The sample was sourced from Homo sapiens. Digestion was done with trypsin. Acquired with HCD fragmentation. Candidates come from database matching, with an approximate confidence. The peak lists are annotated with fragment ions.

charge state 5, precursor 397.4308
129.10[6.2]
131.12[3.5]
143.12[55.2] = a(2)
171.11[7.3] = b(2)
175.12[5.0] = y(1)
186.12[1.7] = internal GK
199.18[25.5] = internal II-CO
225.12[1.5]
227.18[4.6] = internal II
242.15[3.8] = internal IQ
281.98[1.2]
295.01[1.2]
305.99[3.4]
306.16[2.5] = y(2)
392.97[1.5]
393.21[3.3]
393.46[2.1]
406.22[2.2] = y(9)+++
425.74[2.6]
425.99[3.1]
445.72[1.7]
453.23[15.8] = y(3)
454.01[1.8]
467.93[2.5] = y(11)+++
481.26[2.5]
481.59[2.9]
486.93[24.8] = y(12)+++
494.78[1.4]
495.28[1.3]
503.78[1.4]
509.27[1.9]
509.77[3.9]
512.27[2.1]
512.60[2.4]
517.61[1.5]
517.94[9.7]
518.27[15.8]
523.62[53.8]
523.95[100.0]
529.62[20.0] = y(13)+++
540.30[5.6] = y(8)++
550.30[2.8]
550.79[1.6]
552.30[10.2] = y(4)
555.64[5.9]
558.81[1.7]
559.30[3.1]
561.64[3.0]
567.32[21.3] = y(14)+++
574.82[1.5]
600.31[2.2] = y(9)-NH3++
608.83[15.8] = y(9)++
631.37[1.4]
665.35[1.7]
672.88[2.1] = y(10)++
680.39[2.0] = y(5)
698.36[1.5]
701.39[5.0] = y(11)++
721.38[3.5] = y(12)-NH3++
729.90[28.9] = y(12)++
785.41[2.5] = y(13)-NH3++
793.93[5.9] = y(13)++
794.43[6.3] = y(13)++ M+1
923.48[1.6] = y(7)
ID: GIIIQGGKHRENKVFMR
How sure: 99%
Calculated monoisotopic mass: 1982.0996 Da
Share of listed intensity explained: 52%
Bonds covered: 14 of 16
Protein: Neuropilin-1 (NRP1, O14786)
Protein positions: 497-513
Observed mass: 1982.118 Da
Order not fixed by the main ion series: G1-I2, E11-N12